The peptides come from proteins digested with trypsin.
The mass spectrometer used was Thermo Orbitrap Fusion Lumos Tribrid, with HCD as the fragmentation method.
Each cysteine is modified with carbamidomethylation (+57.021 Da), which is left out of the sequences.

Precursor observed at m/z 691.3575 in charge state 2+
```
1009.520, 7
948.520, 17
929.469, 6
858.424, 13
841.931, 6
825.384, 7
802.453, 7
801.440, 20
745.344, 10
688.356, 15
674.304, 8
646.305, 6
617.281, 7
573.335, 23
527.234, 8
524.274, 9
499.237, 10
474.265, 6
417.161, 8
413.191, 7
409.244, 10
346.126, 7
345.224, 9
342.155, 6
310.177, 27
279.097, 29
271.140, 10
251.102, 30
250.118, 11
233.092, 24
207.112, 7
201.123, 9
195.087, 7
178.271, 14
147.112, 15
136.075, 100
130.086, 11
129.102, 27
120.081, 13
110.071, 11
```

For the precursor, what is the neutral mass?
From (m/z − 1.00728) × 2 we get 1380.700 Da.

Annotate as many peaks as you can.
immonium F (120.081), a2 (129.102), immonium Y (136.075), b3 (271.140), y3 (345.224), y4 (474.265), y5 (573.335), y6 (688.356), y7 (801.440), y8 (948.520)

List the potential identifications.
GVNYFLDVELGR
Confidence: secure, 99%

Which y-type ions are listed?
y3, y4, y5, y6, y7 and y8.

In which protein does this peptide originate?
Cystatin-C (CST3, P01034), residues 85 to 96.